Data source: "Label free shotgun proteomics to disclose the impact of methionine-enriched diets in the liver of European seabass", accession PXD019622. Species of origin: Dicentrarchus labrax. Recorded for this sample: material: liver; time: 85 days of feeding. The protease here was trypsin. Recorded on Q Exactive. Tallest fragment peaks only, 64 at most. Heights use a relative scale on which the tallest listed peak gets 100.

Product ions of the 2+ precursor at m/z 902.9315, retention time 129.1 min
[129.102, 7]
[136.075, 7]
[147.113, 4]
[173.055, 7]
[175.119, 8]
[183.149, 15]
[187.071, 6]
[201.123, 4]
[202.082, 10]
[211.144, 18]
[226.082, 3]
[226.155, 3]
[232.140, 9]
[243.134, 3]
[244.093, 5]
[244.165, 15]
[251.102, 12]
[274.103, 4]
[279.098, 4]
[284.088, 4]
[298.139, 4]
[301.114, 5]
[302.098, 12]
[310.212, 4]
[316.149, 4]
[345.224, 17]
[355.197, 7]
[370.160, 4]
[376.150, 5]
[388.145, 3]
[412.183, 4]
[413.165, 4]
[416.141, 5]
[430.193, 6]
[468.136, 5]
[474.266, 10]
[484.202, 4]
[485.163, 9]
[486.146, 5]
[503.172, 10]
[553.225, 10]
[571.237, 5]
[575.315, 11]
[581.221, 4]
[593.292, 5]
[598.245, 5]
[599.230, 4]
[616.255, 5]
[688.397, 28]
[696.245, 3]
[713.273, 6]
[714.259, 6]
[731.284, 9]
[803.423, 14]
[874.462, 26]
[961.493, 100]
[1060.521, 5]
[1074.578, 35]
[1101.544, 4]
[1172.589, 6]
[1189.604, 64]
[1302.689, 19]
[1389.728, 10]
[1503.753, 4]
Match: DGENSLDISADLTELGR, probability 0.99
Elemental formula: C73H121N21O32
Precursor mass error: -0.1 ppm
Matched intensity: 75%
Bonds covered: 15 of 16
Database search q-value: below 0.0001
Order taken from the database: D1-G2
Peak assignments:
[129.102, 7] ?
[136.075, 7] ?
[147.113, 4] ?
[173.055, 7] b2
[175.119, 8] y1
[183.149, 15] ?
[187.071, 6] GE internal
[201.123, 4] SL internal
[202.082, 10] NS internal
[211.144, 18] ?
[226.082, 3] EN-H2O internal
[226.155, 3] ?
[232.140, 9] y2
[243.134, 3] EL internal
[244.093, 5] EN internal
[244.165, 15] ?
[251.102, 12] ?
[274.103, 4] a3
[279.098, 4] ?
[284.088, 4] b3-H2O
[298.139, 4] SLD-H2O internal
[301.114, 5] GEN internal
[302.098, 12] b3
[310.212, 4] ?
[316.149, 4] SLD internal
[345.224, 17] y3
[355.197, 7] ?
[370.160, 4] ?
[376.150, 5] ?
[388.145, 3] a4
[412.183, 4] ?
[413.165, 4] ?
[416.141, 5] b4
[430.193, 6] NSLD internal
[468.136, 5] ?
[474.266, 10] y4
[484.202, 4] ?
[485.163, 9] b5-H2O
[486.146, 5] b5-NH3
[503.172, 10] b5
[553.225, 10] ?
[571.237, 5] ?
[575.315, 11] y5
[581.221, 4] ?
[593.292, 5] ?
[598.245, 5] b6-H2O
[599.230, 4] b6-NH3
[616.255, 5] b6
[688.397, 28] y6
[696.245, 3] ?
[713.273, 6] b7-H2O
[714.259, 6] b7-NH3
[731.284, 9] b7
[803.423, 14] y7
[874.462, 26] y8
[961.493, 100] y9
[1060.521, 5] ?
[1074.578, 35] y10
[1101.544, 4] ?
[1172.589, 6] ?
[1189.604, 64] y11
[1302.689, 19] y12
[1389.728, 10] y13
[1503.753, 4] y14